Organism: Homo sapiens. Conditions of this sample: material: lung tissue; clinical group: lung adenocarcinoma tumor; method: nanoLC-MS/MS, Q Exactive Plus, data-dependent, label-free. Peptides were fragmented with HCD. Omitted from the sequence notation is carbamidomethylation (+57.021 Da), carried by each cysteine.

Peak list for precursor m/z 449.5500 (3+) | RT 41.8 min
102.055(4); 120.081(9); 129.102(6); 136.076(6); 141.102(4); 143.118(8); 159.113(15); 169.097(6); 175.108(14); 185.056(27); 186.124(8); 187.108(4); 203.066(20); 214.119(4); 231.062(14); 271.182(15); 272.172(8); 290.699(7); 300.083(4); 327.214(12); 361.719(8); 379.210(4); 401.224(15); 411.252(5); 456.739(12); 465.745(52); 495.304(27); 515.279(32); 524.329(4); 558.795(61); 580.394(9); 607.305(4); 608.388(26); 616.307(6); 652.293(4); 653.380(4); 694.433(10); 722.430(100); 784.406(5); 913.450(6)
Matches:
1. DDSVEMEIRPR, probability 0.99
Modified residues: none; Theoretical neutral mass: 1345.6296 Da; Mass error: -1.1 ppm
Labelled peaks: 558.80: y9²⁺; 465.75: y7²⁺; 515.28: y8²⁺; 203.07: a2; 159.11: internal SV-CO; 401.22: y6²⁺; 271.18: y4²⁺; 231.06: b2; 456.74: y7-H2O²⁺; 272.17: y2; 169.10: internal SV-H2O; 616.31: y10²⁺; 913.45: y7-NH3; 784.41: y6-NH3; 300.08: b3-H2O; 524.33: y4-NH3; 607.31: y10-H2O²⁺; 187.11: internal SV; 102.06: immonium E